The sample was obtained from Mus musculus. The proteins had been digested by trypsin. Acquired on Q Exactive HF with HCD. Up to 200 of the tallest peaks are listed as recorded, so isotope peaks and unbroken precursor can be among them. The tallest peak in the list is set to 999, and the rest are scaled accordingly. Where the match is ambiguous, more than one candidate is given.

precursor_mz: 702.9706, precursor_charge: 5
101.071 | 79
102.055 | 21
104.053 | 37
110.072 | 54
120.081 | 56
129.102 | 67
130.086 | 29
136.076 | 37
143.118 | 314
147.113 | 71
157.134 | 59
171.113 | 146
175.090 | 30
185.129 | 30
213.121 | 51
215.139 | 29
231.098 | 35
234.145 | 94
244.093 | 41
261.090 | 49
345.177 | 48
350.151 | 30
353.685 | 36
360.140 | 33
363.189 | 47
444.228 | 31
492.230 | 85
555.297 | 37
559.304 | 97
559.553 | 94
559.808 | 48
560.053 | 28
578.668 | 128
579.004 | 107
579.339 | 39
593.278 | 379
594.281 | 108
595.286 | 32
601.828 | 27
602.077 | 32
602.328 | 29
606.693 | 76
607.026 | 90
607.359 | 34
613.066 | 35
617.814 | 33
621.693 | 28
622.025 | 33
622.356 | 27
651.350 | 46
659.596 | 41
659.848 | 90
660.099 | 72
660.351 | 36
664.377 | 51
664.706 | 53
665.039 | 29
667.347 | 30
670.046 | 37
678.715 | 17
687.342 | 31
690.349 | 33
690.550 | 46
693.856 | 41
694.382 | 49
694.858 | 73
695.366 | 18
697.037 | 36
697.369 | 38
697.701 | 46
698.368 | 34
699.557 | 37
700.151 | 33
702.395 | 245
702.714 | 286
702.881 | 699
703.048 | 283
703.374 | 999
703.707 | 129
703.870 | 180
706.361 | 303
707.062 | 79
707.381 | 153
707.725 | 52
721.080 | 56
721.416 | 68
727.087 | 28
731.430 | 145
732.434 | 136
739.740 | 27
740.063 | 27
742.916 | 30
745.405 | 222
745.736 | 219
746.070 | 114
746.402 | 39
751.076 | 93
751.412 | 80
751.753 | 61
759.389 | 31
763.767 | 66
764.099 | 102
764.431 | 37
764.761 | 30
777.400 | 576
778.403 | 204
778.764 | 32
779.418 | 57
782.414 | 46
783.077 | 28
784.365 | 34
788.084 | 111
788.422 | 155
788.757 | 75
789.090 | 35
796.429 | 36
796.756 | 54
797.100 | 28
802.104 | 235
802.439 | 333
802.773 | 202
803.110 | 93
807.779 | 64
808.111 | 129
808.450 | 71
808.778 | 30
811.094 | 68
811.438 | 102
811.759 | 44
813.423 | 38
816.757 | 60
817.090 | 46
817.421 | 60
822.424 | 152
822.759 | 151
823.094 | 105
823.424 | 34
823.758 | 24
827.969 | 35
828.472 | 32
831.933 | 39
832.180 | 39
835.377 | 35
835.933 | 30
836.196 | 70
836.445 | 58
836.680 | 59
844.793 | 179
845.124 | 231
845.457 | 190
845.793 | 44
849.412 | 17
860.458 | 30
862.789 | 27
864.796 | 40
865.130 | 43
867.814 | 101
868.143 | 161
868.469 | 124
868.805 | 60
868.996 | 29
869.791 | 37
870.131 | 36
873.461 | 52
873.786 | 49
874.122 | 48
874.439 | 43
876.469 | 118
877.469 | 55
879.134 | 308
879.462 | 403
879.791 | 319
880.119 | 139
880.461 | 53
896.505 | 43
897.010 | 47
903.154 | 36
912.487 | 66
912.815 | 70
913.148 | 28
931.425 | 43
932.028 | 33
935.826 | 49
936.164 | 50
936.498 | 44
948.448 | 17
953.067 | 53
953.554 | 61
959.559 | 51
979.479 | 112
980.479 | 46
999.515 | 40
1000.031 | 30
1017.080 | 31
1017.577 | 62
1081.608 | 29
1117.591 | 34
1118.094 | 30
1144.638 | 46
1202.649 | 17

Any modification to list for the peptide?
No.

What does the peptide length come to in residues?
The peptide is 31 residues long.

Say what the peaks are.
147.113 = y1, 234.145 = y2, 363.189 = y3, 492.230 = y4, 593.278 = y5, 706.361 = y6, 353.685 = y6^2, 777.400 = y7, 876.469 = y8, 979.479 = y9, 813.423 = y21^3, 171.113 = b2, 827.969 = b15^2, 896.505 = b16^2, 1017.080 = b18^2, 721.080 = b19^3, 763.767 = b20^3, 1202.649 = b21^2, 802.104 = b21^3, 844.793 = b22^3, 879.134 = b23^3, 935.826 = b25^3, 129.102 = y1-H2O, 130.086 = y1-NH3, 345.177 = y3-H2O, 759.389 = y7-H2O, 143.118 = a2, 699.557 = precursor-NH3^5, 157.134 = internal LA-CO, 185.129 = internal LA, 215.139 = internal IT, 231.098 = internal TE, 244.093 = internal QD, 360.140 = internal TEE, 101.071 = imm(Q), 102.055 = imm(E), 110.072 = imm(H), 594.281 = y5 13C, 595.286 = y5 13C2, 721.416 = b19^3 13C, 764.099 = b20^3 13C, 764.431 = b20^3 13C2, 764.761 = b20^3 13C3, 778.403 = y7 13C, 802.439 = b21^3 13C, 802.773 = b21^3 13C2, 803.110 = b21^3 13C3, 828.472 = b15^2 13C, 845.124 = b22^3 13C, 845.457 = b22^3 13C2, 845.793 = b22^3 13C3, 877.469 = y8 13C, 879.462 = b23^3 13C, 879.791 = b23^3 13C2, 880.119 = b23^3 13C3, 897.010 = b16^2 13C, 936.164 = b25^3 13C, 936.498 = b25^3 13C2, 980.479 = y9 13C, 1017.577 = b18^2 13C

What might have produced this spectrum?
* AVPEHAARLQRLAQIHIQQQDQCVAITEESK [0.99]

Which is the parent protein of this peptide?
Dynactin subunit 3 (Dctn3, Q9Z0Y1), residues 118 to 148.

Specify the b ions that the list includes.
b2, b15, b16, b18, b19, b20, b21, b22, b23 and b25.

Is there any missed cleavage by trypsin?
Total missed: 2 (after R8 and R11).

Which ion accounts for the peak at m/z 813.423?
The annotation at m/z 813.423 is y21^3, which stands for the last 21 residues (RLAQIHIQQQDQCVAITEESK), charge 3+.